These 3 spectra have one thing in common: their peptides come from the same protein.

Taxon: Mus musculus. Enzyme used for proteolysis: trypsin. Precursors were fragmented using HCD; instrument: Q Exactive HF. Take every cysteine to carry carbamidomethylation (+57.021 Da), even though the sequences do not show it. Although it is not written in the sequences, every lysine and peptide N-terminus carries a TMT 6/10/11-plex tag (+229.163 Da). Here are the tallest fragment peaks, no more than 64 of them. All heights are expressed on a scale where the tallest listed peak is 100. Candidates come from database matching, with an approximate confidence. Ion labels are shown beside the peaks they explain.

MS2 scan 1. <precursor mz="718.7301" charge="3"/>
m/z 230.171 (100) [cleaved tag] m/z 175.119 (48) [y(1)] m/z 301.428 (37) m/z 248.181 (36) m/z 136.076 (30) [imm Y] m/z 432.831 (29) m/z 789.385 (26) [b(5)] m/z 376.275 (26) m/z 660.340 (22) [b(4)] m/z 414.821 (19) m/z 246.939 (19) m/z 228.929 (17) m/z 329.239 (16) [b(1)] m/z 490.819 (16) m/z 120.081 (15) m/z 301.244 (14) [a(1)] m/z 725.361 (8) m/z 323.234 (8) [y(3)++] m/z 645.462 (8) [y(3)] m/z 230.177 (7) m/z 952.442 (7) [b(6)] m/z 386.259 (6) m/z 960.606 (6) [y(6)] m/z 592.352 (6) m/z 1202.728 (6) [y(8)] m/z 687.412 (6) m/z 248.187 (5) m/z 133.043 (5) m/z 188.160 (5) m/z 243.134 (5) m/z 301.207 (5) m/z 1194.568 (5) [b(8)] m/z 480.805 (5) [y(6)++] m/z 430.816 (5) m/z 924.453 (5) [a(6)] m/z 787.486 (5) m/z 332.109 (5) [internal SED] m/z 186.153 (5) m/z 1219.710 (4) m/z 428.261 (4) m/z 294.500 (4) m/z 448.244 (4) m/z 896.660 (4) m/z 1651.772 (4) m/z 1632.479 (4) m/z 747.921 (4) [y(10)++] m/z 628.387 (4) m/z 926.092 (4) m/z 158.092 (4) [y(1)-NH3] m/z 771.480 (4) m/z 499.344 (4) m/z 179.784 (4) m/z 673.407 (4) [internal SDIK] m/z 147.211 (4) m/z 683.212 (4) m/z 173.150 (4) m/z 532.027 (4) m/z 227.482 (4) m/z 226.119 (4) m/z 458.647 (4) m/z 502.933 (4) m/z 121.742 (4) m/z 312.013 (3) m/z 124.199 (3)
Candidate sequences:
* VSEDEYLEISDIKR [0.99]

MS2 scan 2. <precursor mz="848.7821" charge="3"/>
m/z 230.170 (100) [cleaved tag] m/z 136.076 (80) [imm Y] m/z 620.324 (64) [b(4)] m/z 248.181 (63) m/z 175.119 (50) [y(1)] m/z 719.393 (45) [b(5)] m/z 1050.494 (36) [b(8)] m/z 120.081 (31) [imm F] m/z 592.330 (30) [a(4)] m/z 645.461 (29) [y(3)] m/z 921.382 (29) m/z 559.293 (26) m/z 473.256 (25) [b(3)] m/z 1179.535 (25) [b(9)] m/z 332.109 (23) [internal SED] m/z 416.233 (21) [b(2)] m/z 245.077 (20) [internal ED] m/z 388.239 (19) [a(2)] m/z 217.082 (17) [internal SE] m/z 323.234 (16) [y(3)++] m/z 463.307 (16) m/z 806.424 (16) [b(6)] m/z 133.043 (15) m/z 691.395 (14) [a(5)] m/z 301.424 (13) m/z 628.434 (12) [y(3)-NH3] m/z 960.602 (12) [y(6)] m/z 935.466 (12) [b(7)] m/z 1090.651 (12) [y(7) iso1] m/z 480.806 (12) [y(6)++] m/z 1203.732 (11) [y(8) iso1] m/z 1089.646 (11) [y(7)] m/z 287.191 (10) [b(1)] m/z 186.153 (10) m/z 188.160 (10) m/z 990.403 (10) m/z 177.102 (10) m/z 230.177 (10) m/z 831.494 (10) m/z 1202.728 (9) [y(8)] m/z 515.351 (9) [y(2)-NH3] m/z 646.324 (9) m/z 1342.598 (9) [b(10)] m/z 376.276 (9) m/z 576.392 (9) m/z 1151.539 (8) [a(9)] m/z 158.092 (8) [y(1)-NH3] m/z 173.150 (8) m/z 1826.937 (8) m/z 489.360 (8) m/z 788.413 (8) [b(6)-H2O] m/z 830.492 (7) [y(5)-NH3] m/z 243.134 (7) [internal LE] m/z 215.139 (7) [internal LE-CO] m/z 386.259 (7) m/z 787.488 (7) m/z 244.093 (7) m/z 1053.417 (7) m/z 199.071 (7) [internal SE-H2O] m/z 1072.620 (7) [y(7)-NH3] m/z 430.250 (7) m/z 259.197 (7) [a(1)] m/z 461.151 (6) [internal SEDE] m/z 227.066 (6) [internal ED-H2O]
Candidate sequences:
* GQ(+0.98)GFVSEDEYLEISDIKR [0.99]

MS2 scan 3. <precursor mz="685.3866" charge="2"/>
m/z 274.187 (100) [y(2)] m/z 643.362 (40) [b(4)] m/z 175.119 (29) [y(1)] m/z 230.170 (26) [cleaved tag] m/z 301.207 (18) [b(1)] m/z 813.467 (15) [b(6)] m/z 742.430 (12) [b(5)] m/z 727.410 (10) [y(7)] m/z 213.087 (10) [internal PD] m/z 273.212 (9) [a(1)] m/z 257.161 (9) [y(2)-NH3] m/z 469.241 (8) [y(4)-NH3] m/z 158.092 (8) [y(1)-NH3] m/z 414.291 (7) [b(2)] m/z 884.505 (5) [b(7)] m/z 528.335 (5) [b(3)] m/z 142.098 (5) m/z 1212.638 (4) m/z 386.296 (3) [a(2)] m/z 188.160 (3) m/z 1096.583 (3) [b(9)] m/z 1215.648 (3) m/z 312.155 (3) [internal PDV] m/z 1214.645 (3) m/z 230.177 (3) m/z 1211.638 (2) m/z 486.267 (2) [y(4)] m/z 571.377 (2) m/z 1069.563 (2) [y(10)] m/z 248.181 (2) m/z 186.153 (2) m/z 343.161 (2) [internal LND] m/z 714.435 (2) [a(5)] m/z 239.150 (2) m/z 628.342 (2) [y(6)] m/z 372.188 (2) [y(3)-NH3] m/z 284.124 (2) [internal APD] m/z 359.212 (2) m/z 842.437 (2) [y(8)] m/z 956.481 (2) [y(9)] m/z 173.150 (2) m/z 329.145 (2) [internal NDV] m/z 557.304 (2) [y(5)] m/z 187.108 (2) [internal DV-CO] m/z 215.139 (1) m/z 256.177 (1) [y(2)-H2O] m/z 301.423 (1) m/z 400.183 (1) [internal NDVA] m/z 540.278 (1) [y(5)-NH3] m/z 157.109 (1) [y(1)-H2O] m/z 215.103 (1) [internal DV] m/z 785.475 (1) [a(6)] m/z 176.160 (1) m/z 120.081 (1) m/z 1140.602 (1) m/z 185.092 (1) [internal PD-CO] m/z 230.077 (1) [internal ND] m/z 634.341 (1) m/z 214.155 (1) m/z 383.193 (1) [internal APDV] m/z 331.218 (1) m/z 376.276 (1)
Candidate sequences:
* ALNDVAAPDVR [0.99]

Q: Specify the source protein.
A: Opioid binding protein/cell adhesion molecule-like (Opcml, G5E8G3).

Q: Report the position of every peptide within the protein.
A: GQGFVSEDEYLEISDIKR (177-194), VSEDEYLEISDIKR (181-194), ALNDVAAPDVR (204-214).

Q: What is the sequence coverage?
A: 29 of 345 residues covered (8%).